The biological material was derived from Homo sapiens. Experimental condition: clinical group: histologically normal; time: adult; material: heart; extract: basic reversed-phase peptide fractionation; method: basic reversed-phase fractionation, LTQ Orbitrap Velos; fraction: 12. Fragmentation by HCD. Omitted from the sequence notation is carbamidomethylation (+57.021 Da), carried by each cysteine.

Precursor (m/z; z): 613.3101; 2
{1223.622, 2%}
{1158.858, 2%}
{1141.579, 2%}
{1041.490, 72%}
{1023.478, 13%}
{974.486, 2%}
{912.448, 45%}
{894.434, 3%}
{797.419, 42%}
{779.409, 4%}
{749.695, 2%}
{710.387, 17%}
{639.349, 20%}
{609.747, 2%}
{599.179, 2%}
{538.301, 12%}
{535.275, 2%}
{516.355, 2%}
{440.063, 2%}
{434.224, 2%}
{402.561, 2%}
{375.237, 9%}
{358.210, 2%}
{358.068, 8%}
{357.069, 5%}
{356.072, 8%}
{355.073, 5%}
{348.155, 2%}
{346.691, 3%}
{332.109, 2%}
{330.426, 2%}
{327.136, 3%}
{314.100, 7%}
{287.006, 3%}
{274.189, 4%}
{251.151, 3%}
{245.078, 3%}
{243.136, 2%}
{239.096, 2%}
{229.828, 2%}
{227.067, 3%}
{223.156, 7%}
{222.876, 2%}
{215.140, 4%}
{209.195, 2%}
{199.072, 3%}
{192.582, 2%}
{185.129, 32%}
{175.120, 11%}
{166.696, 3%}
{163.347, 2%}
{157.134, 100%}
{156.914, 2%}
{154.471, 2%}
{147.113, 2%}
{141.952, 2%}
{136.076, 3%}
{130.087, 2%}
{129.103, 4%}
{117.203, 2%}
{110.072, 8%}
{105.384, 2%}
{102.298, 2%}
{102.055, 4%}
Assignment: AIEDSATYTVR
ID confidence: very strong, 99%
Close rivals: none found
Modified residues: none
Chemical formula: C52H84N14O20
Calculated mass: 1224.5986 Da
Error: +5.7 ppm
Explained intensity: 79%
Bonds covered: 9 of 10
Source protein: Myomesin-3 (MYOM3, Q5VTT5)
Species: Homo sapiens
Residues whose order the peaks leave open: A1-I2
Matched peaks:
102.06  immonium E
136.08  immonium Y
157.13  a2
175.12  y1
185.13  b2
215.14  int. IE-CO
227.07  int. ED-H2O
243.14  int. IE
245.08  int. ED
274.19  y2
314.10  int. EDS-H2O
332.11  int. EDS
346.69  y6-H2O++
358.21  y3-NH3
375.24  y3
538.30  y4
639.35  y5
710.39  y6
779.41  y7-H2O
797.42  y7
894.43  y8-H2O
912.45  y8
1023.48  y9-H2O
1041.49  y9